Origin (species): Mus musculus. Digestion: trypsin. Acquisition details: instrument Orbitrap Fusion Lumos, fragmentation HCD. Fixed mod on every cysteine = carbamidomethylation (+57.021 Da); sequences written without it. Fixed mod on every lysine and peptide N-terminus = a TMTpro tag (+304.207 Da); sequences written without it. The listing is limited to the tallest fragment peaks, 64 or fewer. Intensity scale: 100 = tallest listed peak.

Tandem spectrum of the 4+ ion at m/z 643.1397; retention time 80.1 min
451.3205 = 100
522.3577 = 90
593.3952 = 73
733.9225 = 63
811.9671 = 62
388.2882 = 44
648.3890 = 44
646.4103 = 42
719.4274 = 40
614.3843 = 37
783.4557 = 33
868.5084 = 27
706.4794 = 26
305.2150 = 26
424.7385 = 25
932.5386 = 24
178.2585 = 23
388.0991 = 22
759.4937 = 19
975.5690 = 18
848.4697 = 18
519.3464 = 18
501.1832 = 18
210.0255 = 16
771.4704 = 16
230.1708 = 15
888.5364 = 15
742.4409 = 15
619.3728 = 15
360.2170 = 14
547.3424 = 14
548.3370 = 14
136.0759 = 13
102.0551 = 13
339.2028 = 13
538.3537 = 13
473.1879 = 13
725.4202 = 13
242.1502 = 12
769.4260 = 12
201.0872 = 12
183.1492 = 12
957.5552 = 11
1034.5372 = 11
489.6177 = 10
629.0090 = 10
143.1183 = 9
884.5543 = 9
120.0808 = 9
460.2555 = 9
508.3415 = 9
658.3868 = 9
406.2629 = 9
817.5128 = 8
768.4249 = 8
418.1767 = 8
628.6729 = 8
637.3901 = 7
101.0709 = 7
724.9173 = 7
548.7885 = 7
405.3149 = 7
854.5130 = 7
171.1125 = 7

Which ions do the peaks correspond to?
y1+	451.32
y2+	522.36
y3+	593.40
b8++	733.92
b10++	811.97
b3+	648.39
b4+	719.43
b9++	783.46
b11++	868.51
y4+	706.48
tag ion	305.22
b12++	932.54
b5+	848.47
b2+	519.35
ADK internal	619.37
DK internal	548.34
immonium E	102.06
b8-H2O++ isotope	725.42
LQ internal	242.15
EA internal	201.09
b7+	1034.54
GL-CO internal	143.12
b1+	406.26
y5-NH3+	817.51
immonium Q	101.07
b8-H2O++	724.92
GL internal	171.11

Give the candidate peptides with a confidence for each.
{"TLEAEADKVGLQLAAK": "high"}

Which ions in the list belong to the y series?
y1, y2, y3 and y4.